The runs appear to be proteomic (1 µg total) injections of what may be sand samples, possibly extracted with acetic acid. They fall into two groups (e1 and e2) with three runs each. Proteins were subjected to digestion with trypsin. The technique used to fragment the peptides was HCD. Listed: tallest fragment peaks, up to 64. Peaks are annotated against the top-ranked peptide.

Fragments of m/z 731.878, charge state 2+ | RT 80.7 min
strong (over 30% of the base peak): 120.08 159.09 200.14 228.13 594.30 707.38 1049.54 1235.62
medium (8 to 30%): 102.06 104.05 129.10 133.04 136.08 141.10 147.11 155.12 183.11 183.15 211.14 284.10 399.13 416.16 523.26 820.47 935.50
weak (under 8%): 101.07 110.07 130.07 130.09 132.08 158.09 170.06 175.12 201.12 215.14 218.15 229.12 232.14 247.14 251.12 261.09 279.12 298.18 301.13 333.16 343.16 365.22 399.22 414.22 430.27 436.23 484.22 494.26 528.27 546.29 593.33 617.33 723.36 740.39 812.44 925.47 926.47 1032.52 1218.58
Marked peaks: y1 +R at 175.12 | y2 +G at 232.14 | y4 +GF at 436.23 | y5 +S at 523.26 | y6 +A at 594.30 | y7 +L at 707.38 | y8 +I at 820.47 | y9 +D at 935.50 | y10 +N at 1049.54 | y11 +W at 1235.62 | b2 +NI at 228.13 | b3 +W at 414.22 | y1-NH3 at 158.09 | y10-NH3 at 1032.52 | y11-NH3 at 1218.58 | a2 at 200.14 | precursor-NH3²⁺ at 723.36 | int DI-CO at 201.12 | int DI at 229.12 | int WN at 301.13 | int NDI at 343.16 | int WND at 416.16 | imm(F) at 120.08 | imm(W) at 159.09
Putative IDs:
  NIWNDILASGFGR - high, 99%
Mods: none; Calculated monoisotopic mass: 1461.7365 Da; Matched intensity: 65%; Bonds covered: 10 of 12; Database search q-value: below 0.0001; Precursor neutral mass: 1461.741 Da; Residues whose order the peaks leave open: N1-I2, G10-F11